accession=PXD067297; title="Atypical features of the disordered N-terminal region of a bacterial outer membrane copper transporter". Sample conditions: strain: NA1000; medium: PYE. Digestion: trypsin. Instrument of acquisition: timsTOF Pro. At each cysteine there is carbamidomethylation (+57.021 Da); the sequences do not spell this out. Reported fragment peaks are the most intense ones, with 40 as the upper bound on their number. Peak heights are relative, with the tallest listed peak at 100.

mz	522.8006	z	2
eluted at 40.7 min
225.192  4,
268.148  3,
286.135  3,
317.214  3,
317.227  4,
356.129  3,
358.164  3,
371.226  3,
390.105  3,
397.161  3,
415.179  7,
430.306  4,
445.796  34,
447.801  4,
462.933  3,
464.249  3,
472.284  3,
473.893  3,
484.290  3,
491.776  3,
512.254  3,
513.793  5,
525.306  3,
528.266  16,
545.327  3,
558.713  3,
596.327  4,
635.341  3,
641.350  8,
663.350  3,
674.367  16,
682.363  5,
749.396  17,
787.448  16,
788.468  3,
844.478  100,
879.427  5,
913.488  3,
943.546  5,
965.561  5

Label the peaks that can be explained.
| m/z | ion |
|---|---|
| 317.214 | y3 +IGK |
| 430.306 | y4 +L |
| 545.327 | y5 +D |
| 674.367 | y6 +E |
| 787.448 | y7 +I |
| 844.478 | y8 +G |
| 943.546 | y9 +V |
| 472.284 | y9++ |
| 371.226 | b4 |
| 513.793 | parent-H2O++ |
| 415.179 | GIED internal |

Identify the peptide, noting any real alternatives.
TVGIEDLIGK (0.99)

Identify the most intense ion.
You are looking at y8 at m/z 844.478, which corresponds to the last 8 residues (GIEDLIGK), charge 1+.

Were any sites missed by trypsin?
None.